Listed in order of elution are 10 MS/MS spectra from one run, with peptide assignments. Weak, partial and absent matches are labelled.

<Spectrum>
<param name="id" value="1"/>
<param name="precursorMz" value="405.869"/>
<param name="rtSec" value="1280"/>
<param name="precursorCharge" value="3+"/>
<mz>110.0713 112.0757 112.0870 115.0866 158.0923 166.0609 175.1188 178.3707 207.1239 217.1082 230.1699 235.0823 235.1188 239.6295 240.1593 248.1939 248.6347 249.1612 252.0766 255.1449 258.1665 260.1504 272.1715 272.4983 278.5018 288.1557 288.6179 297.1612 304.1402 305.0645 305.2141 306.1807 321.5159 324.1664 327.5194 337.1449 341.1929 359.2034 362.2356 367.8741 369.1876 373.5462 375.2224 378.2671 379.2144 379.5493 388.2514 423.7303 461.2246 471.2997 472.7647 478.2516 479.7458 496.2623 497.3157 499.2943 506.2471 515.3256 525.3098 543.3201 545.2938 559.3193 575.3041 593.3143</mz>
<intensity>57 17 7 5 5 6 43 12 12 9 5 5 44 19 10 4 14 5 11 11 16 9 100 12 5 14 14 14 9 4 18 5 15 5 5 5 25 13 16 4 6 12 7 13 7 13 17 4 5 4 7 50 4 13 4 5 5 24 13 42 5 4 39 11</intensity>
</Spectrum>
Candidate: [TMTpro]-THPHS[Phospho]PR [98%]
Assignments: 175.12 -> y1, 272.17 -> y2, 288.62 -> y4++, 337.14 -> y5++, 543.32 -> b2, 158.09 -> y1-NH3, 255.14 -> y2-NH3, 341.19 -> y3-H3PO4, 478.25 -> y4-H3PO4, 239.63 -> y4-H3PO4++, 575.30 -> y5-H3PO4, 288.16 -> y5-H3PO4++, 525.31 -> b2-H2O, 423.73 -> b5-H3PO4++, 378.27 -> a1, 515.33 -> a2, 207.12 -> internal HP-CO, 235.12 -> internal HP, 305.06 -> internal HS[Phospho], 110.07 -> Imm-H, 112.09 -> Imm-R-NH3, 305.21 -> tag ion

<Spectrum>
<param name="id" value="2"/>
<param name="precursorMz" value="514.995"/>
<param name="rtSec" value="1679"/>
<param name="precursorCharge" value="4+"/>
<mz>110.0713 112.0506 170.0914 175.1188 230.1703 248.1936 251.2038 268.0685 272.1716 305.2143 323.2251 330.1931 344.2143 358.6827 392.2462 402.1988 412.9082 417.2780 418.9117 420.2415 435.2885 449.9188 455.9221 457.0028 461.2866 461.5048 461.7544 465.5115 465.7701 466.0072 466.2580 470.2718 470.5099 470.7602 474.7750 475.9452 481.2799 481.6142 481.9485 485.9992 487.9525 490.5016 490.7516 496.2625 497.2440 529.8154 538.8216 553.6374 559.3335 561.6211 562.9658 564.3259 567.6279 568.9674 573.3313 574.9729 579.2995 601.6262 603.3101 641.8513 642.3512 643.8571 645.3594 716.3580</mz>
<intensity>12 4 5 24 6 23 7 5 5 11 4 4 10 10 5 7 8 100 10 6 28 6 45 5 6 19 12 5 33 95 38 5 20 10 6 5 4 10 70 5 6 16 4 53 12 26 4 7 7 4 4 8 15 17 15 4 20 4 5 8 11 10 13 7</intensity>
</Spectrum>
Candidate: [TMTpro]-DK[TMTpro]S[Phospho]HSHT[Phospho]PSHR [95%]
Assignments: 175.12 -> y1, 496.26 -> y4, 420.24 -> b1, 579.30 -> y5-H3PO4, 716.36 -> y6-H3PO4, 358.68 -> y6-H3PO4++, 402.20 -> y7-H3PO4++, 461.29 -> b3-H3PO4++, 529.82 -> b4-H3PO4++, 573.33 -> b5-H3PO4++, 641.85 -> b6-H3PO4++, 392.25 -> a1, 490.50 -> p-H3PO4++++, 110.07 -> Imm-H, 305.21 -> tag ion, 490.75 -> p-H3PO4++++ isotope, 642.35 -> b6-H3PO4++ isotope

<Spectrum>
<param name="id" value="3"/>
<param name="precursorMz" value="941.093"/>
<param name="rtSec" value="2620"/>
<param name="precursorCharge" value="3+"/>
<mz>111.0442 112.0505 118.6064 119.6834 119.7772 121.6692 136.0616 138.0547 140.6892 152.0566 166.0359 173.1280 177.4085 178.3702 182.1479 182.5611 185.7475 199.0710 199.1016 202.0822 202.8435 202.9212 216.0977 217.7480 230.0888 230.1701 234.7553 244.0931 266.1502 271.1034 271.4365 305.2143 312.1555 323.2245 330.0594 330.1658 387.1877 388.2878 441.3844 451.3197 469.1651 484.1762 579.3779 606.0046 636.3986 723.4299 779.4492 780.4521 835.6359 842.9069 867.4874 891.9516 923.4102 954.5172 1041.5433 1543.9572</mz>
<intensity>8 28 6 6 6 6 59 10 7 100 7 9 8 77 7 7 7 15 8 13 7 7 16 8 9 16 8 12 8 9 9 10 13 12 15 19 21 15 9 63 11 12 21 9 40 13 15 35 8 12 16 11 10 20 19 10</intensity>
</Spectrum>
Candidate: [Acetyl]-SSLGGGSQDAGGSSSSSNTNSSSGSGQK[TMTpro] [90%]
Assignments: 451.32 -> y1, 579.38 -> y2, 636.40 -> y3, 723.43 -> y4, 780.45 -> y5, 867.49 -> y6, 954.52 -> y7, 1041.54 -> y8, 330.17 -> b3, 387.19 -> b4, 199.07 -> b2-H2O, 312.16 -> b3-H2O, 202.08 -> internal GGS, 244.09 -> internal DAG, 305.21 -> tag ion

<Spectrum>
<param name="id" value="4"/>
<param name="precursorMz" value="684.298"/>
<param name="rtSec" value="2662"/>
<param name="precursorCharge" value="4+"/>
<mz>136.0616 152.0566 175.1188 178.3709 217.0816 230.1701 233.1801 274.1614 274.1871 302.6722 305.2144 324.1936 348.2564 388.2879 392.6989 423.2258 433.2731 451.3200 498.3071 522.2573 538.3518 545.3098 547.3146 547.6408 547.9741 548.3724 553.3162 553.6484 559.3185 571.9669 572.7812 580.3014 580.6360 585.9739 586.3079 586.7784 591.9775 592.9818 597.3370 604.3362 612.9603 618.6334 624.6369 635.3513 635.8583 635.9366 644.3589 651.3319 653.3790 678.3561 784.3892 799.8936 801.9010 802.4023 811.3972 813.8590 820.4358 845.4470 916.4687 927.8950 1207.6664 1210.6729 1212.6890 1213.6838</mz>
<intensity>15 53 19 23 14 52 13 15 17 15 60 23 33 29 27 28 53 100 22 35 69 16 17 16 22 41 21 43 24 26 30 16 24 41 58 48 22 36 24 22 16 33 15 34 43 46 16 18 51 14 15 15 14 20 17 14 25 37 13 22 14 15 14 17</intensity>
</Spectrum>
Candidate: [TMTpro]-QNGS[Phospho]NDSDRYSDNDEDSK[TMTpro] [55%] or [TMTpro]-QNGSNDS[Phospho]DRYSDNDEDSK[TMTpro] [15%] or [TMTpro]-QNGSNDSDRYS[Phospho]DNDEDSK[TMTpro] [15%]
Too few site-determining ions to place the modification firmly.
Assignments (top candidate): 451.32 -> y1, 538.35 -> y2, 653.38 -> y3, 433.27 -> b1, 547.31 -> b2, 604.34 -> b3, 927.90 -> b14-H3PO4++, 305.21 -> tag ion

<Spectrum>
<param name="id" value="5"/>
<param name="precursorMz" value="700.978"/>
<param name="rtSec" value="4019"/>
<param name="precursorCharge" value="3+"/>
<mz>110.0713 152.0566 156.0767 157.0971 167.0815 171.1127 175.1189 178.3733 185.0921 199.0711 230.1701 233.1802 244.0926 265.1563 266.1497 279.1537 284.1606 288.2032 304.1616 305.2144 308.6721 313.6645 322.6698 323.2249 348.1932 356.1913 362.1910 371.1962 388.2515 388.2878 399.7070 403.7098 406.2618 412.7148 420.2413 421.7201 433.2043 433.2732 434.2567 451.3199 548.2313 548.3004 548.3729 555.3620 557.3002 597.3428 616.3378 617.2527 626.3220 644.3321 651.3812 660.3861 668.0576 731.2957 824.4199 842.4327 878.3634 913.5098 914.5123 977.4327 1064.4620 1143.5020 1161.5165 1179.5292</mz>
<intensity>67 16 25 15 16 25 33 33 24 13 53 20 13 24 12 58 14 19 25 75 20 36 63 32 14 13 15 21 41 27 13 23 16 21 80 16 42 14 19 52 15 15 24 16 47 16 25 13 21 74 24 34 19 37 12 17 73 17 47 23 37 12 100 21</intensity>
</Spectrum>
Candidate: [TMTpro]-DHSPTPSVFNS[Phospho]DEER [99%]
Assignments: 175.12 -> y1, 304.16 -> y2, 433.20 -> y3, 548.23 -> y4, 420.24 -> b1, 557.30 -> b2, 279.15 -> b2++, 644.33 -> b3, 322.67 -> b3++, 371.20 -> b4++, 842.43 -> b5, 421.72 -> b5++, 617.25 -> y5-H3PO4, 731.30 -> y6-H3PO4, 878.36 -> y7-H3PO4, 977.43 -> y8-H3PO4, 1064.46 -> y9-H3PO4, 1161.52 -> y10-H3PO4, 626.32 -> b3-H2O, 313.66 -> b3-H2O++, 362.19 -> b4-H2O++, 824.42 -> b5-H2O, 412.71 -> b5-H2O++, 616.34 -> a3, 157.10 -> internal SP-CO, 167.08 -> internal SP-H2O, 185.09 -> internal SP, 266.15 -> internal PSV-H2O, 284.16 -> internal PSV, 110.07 -> Imm-H, 305.21 -> tag ion

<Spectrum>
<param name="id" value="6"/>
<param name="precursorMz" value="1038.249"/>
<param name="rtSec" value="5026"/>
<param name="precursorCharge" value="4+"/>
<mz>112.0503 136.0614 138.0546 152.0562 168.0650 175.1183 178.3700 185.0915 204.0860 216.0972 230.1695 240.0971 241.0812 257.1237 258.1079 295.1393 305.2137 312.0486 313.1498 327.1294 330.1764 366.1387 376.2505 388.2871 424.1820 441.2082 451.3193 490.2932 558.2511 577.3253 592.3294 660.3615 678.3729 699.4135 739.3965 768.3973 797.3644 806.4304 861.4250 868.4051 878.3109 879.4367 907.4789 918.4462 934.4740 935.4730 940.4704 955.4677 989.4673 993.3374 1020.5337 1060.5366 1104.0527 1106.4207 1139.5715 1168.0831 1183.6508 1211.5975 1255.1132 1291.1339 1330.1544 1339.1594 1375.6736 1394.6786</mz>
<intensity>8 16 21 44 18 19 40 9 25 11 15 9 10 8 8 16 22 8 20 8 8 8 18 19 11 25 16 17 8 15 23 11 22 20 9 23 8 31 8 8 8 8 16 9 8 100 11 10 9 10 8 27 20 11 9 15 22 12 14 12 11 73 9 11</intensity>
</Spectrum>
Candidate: [TMTpro]-ANSTQEPSQQPASSGASPLSASEGPES[Phospho]PGSSRPSVAGLR [90%]
Assignments: 175.12 -> y1, 699.41 -> y7, 1183.65 -> y12, 592.33 -> y12++, 376.25 -> b1, 490.29 -> b2, 577.33 -> b3, 678.37 -> b4, 806.43 -> b5, 935.47 -> b6, 1375.67 -> b10, 768.40 -> y16-H3PO4++, 955.47 -> y20-H3PO4++, 1060.54 -> y22-H3PO4++, 1104.05 -> y23-H3PO4++, 1139.57 -> y24-H3PO4++, 1168.08 -> y25-H3PO4++, 1211.60 -> y26-H3PO4++, 1255.11 -> y27-H3PO4++, 1339.16 -> y29-H3PO4++, 660.36 -> b4-H2O, 918.45 -> b6-NH3, 907.48 -> a6, 185.09 -> internal PS, 216.10 -> internal SQ, 240.10 -> internal QE-H2O, 257.12 -> internal QQ, 258.11 -> internal QE, 295.14 -> internal PSQ-H2O, 313.15 -> internal PSQ, 441.21 -> internal PSQQ, 305.21 -> tag ion

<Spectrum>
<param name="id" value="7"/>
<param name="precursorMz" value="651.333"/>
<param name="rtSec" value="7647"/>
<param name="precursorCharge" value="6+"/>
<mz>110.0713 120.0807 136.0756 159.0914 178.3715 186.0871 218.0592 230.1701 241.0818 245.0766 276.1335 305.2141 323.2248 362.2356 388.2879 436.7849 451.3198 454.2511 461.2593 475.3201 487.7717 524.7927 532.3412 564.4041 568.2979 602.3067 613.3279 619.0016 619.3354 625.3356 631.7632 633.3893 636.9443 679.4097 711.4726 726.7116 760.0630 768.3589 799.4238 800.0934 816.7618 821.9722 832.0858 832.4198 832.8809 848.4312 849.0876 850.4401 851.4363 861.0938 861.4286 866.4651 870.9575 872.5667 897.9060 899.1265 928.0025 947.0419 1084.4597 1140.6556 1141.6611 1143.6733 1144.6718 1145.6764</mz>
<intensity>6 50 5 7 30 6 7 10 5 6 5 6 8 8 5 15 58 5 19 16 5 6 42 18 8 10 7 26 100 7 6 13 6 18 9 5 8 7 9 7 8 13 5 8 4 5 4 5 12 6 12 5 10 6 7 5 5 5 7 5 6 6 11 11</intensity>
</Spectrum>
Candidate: [TMTpro]-GIGFGQGAGC[Carbamidomethyl]LSTDTGEHLGLQFQQS[Phospho]PK[TMTpro]PAR [90%]
Assignments: 872.57 -> y5, 436.78 -> y5++, 870.96 -> y12++, 760.06 -> y17+++, 832.09 -> y19+++, 861.09 -> y20+++, 362.24 -> b1, 475.32 -> b2, 532.34 -> b3, 679.41 -> b4, 821.97 -> y12-H3PO4++, 947.04 -> y14-H3PO4++, 186.09 -> internal GAG, 110.07 -> Imm-H, 120.08 -> Imm-F, 305.21 -> tag ion, 832.42 -> y19+++ isotope, 861.43 -> y20+++ isotope

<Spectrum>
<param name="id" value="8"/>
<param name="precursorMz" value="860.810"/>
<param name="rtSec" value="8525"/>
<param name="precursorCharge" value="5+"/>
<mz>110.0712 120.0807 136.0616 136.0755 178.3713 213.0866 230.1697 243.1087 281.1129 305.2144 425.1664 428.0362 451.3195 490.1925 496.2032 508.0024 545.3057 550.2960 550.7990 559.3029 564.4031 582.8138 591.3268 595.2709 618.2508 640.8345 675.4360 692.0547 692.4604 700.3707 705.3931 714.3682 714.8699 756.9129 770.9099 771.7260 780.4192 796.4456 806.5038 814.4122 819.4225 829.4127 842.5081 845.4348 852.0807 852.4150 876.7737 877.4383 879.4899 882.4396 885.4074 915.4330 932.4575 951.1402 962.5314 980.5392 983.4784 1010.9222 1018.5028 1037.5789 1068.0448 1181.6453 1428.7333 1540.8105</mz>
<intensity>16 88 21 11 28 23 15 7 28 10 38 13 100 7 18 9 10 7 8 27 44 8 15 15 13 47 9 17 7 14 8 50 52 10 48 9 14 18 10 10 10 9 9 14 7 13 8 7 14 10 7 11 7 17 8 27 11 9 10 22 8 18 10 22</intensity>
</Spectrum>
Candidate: [TMTpro]-GTSVMVTHYFLPPDDAVQS[Phospho]DDDSGTVPDYNQLK[TMTpro] [40%] or [TMTpro]-GTSVMVTHYFLPPDDAVQSDDDS[Phospho]GTVPDYNQLK[TMTpro] [35%] or [TMTpro]-GTSVMVTHYFLPPDDAVQSDDDSGT[Phospho]VPDYNQLK[TMTpro] [15%]
Too few site-determining ions to place the modification firmly.
Assignments (top candidate): 451.32 -> y1, 564.40 -> y2, 692.46 -> y3, 806.50 -> y4, 1181.65 -> y7, 591.33 -> y7++, 780.42 -> b5, 879.49 -> b6, 980.54 -> b7, 559.30 -> b8++, 640.83 -> b9++, 714.37 -> b10++, 1540.81 -> b11, 770.91 -> b11++, 1018.50 -> b16++, 1068.04 -> b17++, 675.44 -> y3-NH3, 582.81 -> y7-NH3++, 962.53 -> b7-H2O, 550.30 -> b8-H2O++, 213.09 -> internal PD, 243.11 -> internal NQ, 425.17 -> internal PPDD, 490.19 -> internal PDYN, 496.20 -> internal PPDDA, 595.27 -> internal PPDDAV, 618.25 -> internal PDYNQ, 110.07 -> Imm-H, 120.08 -> Imm-F, 136.08 -> Imm-Y, 305.21 -> tag ion, 550.80 -> b8-H2O++ isotope, 714.87 -> b10++ isotope

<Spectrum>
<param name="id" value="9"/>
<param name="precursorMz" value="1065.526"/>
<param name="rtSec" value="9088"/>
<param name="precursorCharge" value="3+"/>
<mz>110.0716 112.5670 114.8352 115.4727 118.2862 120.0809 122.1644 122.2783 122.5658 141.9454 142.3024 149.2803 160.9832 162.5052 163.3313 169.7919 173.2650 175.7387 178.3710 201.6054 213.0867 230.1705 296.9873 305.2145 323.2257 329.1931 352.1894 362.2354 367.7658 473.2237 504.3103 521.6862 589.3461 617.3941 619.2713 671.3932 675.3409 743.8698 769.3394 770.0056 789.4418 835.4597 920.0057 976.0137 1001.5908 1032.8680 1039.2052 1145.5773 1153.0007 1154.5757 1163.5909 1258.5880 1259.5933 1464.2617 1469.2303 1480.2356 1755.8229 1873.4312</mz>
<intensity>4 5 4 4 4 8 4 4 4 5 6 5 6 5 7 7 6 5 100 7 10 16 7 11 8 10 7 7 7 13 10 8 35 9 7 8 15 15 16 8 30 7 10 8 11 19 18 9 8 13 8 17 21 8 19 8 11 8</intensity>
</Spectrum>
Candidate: [TMTpro]-GAALGDLVPSRPPSFS[Phospho]PC[Carbamidomethyl]PAEDLFPGR [80%] or [TMTpro]-GAALGDLVPSRPPS[Phospho]FSPC[Carbamidomethyl]PAEDLFPGR [10%]
Too few site-determining ions to place the modification firmly.
Assignments (top candidate): 329.19 -> y3, 589.35 -> y5, 1258.59 -> y11, 362.24 -> b1, 504.31 -> b3, 617.39 -> b4, 789.44 -> b6, 1001.59 -> b8, 671.39 -> b11++, 1755.82 -> y16-H3PO4, 1154.58 -> y21-H3PO4++, 920.01 -> b16-H3PO4++, 1032.87 -> p-H3PO4+++, 120.08 -> Imm-F, 305.21 -> tag ion, 1259.59 -> y11 isotope

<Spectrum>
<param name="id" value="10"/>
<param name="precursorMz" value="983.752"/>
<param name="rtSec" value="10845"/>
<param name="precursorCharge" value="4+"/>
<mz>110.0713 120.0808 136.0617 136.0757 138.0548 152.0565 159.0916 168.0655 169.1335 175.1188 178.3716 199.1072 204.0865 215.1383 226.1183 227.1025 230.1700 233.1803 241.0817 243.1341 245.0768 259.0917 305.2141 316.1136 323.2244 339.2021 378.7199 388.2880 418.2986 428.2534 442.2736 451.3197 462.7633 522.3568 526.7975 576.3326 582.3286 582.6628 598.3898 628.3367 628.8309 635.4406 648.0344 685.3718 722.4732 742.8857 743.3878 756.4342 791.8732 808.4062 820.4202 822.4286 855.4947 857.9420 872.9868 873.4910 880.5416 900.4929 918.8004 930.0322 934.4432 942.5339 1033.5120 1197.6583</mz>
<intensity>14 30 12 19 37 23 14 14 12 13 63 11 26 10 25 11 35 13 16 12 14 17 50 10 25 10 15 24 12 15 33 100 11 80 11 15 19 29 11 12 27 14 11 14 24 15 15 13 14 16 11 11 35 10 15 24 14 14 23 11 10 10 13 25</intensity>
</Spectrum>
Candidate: [TMTpro]-HLSNVSSTGS[Phospho]IDMVDSPQLATLADEVSASLAK[TMTpro] [30%] or [TMTpro]-HLSNVSS[Phospho]TGSIDMVDSPQLATLADEVSASLAK[TMTpro] [30%] or [TMTpro]-HLSNVSST[Phospho]GSIDMVDSPQLATLADEVSASLAK[TMTpro] [15%] or [TMTpro]-HLSNVS[Phospho]STGSIDMVDSPQLATLADEVSASLAK[TMTpro] [15%]
Too few site-determining ions to place the modification firmly.
Assignments (top candidate): 451.32 -> y1, 522.36 -> y2, 635.44 -> y3, 722.47 -> y4, 880.54 -> y6, 442.27 -> b1, 756.43 -> b4, 378.72 -> b4++, 855.49 -> b5, 428.25 -> b5++, 942.53 -> b6, 791.87 -> b12++, 462.76 -> b6-H2O++, 628.83 -> b10-H3PO4++, 685.37 -> b11-H3PO4++, 742.89 -> b12-H3PO4++, 808.41 -> b13-H3PO4++, 857.94 -> b14-H3PO4++, 316.11 -> internal ADE, 339.20 -> internal PQL, 110.07 -> Imm-H, 305.21 -> tag ion, 743.39 -> b12-H3PO4++ isotope

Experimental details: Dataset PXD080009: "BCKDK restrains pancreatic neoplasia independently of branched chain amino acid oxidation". Organism of origin: Mus musculus. The sample: material: pancreas tissue; extract: phosphopeptide enrichment (Fe-NTA). Protease: trypsin. The spectra come from Orbitrap Fusion Lumos, and fragmentation was by HCD.